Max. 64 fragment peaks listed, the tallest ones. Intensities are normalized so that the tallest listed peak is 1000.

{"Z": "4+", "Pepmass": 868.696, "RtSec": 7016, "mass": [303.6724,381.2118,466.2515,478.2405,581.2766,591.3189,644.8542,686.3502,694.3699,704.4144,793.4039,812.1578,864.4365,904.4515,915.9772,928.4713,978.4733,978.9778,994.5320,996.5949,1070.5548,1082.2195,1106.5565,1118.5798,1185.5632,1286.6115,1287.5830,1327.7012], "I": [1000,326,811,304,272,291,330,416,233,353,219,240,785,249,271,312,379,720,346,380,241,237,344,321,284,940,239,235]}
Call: DIPGSHVLIKDNLNPSDEIKTDAAELAAYFSK, 60%
Measured neutral mass: 3470.755 Da
Matched peaks:
y(3) 381.2118
internal PGSHV 478.2405
internal PGSHVL 591.3189
y(6) 686.3502
parent-NH3^4+ 864.4365
y(8) 928.4713
y(18)^2+ 978.4733
y(18)^2+ M+1 978.9778
y(10) 1070.5548
y(11) 1185.5632
y(12) 1286.6115

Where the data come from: Sampled organism(s): Streptococcus mutans serotype C. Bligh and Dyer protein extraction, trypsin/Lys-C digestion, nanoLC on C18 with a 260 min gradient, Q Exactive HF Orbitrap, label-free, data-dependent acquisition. The sample: material: cytoplasmic membrane; medium: Terleckyj defined medium; genotype: wild type. The peptides result from digestion with trypsin. Instrument | Q Exactive HF.